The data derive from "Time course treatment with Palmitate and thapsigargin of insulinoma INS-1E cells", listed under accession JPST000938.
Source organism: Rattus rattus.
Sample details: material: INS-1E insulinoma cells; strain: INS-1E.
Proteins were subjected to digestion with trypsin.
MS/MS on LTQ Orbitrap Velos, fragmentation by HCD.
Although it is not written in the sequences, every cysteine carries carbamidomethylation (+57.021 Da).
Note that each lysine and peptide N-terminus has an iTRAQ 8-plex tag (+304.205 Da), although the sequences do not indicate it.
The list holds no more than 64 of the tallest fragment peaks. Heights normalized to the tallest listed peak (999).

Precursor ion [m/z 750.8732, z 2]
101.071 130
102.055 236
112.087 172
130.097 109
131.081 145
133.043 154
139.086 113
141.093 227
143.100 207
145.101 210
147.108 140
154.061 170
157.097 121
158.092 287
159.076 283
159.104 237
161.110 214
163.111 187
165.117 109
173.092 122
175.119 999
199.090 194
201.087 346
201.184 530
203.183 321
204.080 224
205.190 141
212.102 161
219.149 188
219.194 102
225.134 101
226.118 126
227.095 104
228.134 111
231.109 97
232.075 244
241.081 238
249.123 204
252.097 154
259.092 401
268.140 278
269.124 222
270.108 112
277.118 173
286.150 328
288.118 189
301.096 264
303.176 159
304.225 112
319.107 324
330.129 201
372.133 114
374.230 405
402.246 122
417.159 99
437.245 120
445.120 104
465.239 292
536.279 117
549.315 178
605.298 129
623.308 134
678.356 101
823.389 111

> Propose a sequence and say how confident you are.
1. CASAEEFVQR, confident, 99%

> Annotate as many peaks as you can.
{"175.12": "y1", "286.15": "y2-NH3", "465.24": "b1", "158.09": "y1-NH3", "102.06": "imm(E)", "330.13": "internal AEE", "288.12": "internal SAE", "549.32": "y4", "112.09": "imm(R-NH3)", "303.18": "y2", "133.04": "imm(C(cam))", "623.31": "b3", "101.07": "imm(Q)", "605.30": "b3-H2O", "402.25": "y3", "437.25": "a1", "536.28": "b2", "270.11": "internal SAE-H2O", "823.39": "b5", "678.36": "y5", "417.16": "internal SAEE"}

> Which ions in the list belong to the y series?
y1, y2, y3, y4 and y5.